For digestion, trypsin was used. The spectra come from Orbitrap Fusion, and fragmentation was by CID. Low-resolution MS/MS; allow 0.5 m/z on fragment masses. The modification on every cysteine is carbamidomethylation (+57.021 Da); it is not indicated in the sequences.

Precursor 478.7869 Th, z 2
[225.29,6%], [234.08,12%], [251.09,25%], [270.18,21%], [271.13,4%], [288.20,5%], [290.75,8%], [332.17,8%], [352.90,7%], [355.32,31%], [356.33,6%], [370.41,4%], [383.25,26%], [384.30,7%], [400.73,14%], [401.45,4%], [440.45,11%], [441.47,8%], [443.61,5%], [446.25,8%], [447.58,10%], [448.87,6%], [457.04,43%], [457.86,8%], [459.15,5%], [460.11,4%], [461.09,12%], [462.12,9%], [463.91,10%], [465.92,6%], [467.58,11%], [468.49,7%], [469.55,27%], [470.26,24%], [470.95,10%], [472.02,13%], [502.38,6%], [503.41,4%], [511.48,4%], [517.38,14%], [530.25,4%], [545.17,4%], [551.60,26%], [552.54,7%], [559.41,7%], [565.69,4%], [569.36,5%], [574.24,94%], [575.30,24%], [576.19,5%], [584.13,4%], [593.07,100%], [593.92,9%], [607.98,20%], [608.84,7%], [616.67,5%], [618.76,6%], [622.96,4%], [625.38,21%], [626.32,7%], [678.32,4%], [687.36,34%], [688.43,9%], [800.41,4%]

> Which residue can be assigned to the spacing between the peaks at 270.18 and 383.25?
They sit 113.07 apart, and that matches leucine or isoleucine (L/I) (residue mass 113.08).

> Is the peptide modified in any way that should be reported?
None.

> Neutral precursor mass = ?
The expression (m/z − 1.00728) × 2 evaluates to 955.559 Da.

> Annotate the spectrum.
332.17,y4
446.25,y5 +N
517.38,y6 +A
574.24,y7 +G
687.36,y8 +I
800.41,y9 +L
400.73,y9^2
270.18,b3 +VGL
383.25,b4 +I
625.38,b7 +GAN
355.32,a4
384.30,b4 iso1
575.30,y7 iso1
626.32,b7 iso1
688.43,y8 iso1

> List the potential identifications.
VGLIGANGAGK 99%

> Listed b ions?
b3, b4 and b7.